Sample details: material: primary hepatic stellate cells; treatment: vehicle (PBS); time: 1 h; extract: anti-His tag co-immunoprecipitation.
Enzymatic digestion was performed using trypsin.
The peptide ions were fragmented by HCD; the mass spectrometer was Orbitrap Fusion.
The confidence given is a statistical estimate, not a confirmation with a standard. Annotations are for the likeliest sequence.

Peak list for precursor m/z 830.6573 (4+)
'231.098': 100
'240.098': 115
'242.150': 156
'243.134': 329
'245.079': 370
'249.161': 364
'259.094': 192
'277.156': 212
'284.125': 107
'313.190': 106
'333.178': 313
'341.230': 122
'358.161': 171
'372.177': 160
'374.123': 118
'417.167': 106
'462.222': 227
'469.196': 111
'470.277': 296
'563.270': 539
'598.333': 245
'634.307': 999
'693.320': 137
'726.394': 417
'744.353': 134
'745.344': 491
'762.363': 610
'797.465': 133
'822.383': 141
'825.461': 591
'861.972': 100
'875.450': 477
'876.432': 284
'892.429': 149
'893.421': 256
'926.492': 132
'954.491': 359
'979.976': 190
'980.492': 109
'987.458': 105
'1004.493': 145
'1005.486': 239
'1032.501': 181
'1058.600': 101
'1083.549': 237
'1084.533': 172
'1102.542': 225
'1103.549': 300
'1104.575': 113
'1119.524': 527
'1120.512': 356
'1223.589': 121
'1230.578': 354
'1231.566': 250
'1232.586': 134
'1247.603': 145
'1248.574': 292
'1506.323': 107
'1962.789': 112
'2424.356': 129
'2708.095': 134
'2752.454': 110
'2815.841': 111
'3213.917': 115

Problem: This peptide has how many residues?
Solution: The peptide has 28 residues.

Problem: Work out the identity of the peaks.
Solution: 231.10 (internal-TE) | 242.15 (internal-QL) | 243.13 (internal-LE) | 245.08 (internal-ED) | 259.09 (internal-EE) | 313.19 (internal-LQA) | 333.18 (y_3) | 341.23 (b_3) | 358.16 (internal-VEE) | 372.18 (internal-LEE) | 374.12 (internal-EDE) | 462.22 (y_4) | 470.28 (b_4) | 563.27 (y_5) | 598.33 (b_5) | 634.31 (y_6) | 726.39 (b_6) | 744.35 (y_7-H2O) | 745.34 (y_7-NH3) | 762.36 (y_7) | 797.47 (a_7) | 825.46 (b_7) | 875.45 (y_8) | 954.49 (b_8) | 979.98 (b_16 2+) | 987.46 (y_9-NH3) | 1004.49 (y_9) | 1083.55 (b_9) | 1119.52 (y_10) | 1230.58 (b_10) | 1248.57 (y_11)

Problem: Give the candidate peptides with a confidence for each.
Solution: {"RALEQQVEEM[Oxidation]KTQLEELEDELQATEDAK": "firm"}

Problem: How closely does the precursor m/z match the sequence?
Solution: The calculated m/z equals 830.6516; accordingly, the error equals +6.9 ppm.